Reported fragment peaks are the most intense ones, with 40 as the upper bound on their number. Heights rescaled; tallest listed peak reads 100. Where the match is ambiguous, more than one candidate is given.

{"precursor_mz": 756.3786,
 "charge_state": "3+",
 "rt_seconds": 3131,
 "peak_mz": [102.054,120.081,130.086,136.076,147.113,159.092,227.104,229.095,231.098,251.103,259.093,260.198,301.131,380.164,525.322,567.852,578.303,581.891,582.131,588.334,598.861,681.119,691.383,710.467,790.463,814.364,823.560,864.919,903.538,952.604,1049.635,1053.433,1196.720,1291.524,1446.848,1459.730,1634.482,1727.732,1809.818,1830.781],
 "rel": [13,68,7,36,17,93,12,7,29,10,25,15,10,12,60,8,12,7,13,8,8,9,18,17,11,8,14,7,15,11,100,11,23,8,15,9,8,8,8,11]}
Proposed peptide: EEWNNFSYFPEITHIVIK via the M+1 peak (85%)
Modified residues: none | Share of listed intensity explained: 73% | Protein match: Tyrosine-protein kinase JAK1 (JAK1, P23458) | Residues: 361-378 | Neutral mass: 2266.114 Da (M+1 peak) | Order not shown by the fragments: W3-Y8, P10-I12, T13-V16
Marked peaks:
102.054 → a1
120.081 → imm F
130.086 → y1-NH3
136.076 → imm Y
147.113 → y1
159.092 → imm W
227.104 → internal-PE
229.095 → internal-NN
231.098 → a2
251.103 → internal-SY
259.093 → b2
260.198 → y2
301.131 → internal-WN
525.322 → y9 2+
598.861 → y10 2+
691.383 → internal-PEITHI
710.467 → y6
1049.635 → y9
1196.720 → y10

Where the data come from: The origin of the sample is Homo sapiens. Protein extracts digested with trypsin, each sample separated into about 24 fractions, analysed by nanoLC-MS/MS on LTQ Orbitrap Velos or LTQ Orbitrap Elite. enzyme=trypsin. Spectra were acquired by HCD fragmentation.